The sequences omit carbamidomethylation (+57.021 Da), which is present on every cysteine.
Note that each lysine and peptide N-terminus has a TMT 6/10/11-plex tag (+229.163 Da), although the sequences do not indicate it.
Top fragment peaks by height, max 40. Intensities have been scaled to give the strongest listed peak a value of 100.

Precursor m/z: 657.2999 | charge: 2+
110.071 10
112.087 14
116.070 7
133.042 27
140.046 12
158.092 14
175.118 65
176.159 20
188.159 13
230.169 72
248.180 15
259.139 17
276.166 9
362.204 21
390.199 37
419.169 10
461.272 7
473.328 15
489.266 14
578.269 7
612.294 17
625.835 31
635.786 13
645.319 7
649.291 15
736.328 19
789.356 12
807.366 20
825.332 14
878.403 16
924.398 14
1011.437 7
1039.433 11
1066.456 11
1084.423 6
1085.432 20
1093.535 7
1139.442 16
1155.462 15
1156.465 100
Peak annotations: {"175.118": "y1 +R", "276.166": "y2 +T", "578.269": "y5 +AAC", "825.332": "y7 +CS", "924.398": "y8 +V", "390.199": "b1 +C", "489.266": "b2 +V", "649.291": "b3 +C", "736.328": "b4 +S", "807.366": "b5 +A", "878.403": "b6 +A", "158.092": "y1-NH3", "259.139": "y2-NH3", "419.169": "y3-NH3", "789.356": "b5-H2O", "362.204": "a1", "461.272": "a2", "112.087": "R-NH3 immonium", "133.042": "C(cam) immonium", "230.169": "cleaved tag"}
Match: CVCSAACTR (99%)
Modified residues: only the fixed ones; Formula: C47[13C]4H89N16[15N]O17S3; Intensity explained: 55%; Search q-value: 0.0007; Protein match: Kazal-like domain-containing protein (NEMVEDRAFT_v1g107530, A7S7E2); Taxon: Nematostella vectensis; Stretches of unproven order: none

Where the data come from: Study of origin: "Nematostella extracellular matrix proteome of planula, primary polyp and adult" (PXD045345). Organism: Nematostella vectensis. Recorded for this sample: material: decellularized mesoglea (extracellular matrix). The digestion used trypsin. The instrument was Q Exactive.